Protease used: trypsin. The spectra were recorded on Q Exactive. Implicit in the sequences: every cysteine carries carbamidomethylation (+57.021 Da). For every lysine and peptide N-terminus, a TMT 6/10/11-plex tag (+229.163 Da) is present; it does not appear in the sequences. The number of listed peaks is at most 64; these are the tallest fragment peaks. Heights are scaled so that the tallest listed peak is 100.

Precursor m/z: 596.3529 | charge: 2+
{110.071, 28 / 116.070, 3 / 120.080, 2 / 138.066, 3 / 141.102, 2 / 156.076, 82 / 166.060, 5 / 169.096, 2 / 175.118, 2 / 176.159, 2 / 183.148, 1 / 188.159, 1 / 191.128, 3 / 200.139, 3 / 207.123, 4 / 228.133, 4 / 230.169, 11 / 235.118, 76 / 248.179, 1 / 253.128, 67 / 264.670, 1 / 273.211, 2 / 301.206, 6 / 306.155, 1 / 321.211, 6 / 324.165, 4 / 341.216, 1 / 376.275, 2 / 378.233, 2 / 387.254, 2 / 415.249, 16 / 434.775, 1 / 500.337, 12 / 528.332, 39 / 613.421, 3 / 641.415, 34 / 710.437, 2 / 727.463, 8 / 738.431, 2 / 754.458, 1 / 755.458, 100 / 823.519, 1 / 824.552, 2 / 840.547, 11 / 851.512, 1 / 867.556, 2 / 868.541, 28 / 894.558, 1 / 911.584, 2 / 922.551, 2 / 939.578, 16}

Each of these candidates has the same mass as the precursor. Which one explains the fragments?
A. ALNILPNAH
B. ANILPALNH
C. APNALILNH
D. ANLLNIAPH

Result: D, ANLLNIAPH.

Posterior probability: 0.99
Interpreted peaks: y1 156.076 | y2 253.128 | y3 324.165 | b1 301.206 | b2 415.249 | b3 528.332 | b4 641.415 | b5 755.458 | b6 868.541 | b7 939.578 | y1-H2O 138.066 | y2-H2O 235.118 | y3-H2O 306.155 | b5-NH3 738.431 | b6-NH3 851.512 | b7-NH3 922.551 | a1 273.211 | a2 387.254 | a3 500.337 | a4 613.421 | a5 727.463 | a6 840.547 | a7 911.584 | int AP-CO 141.102 | int AP 169.096 | int NL-CO 200.139 | int NL 228.133 | int NLL 341.216 | Imm-H 110.071 | whole tag 230.169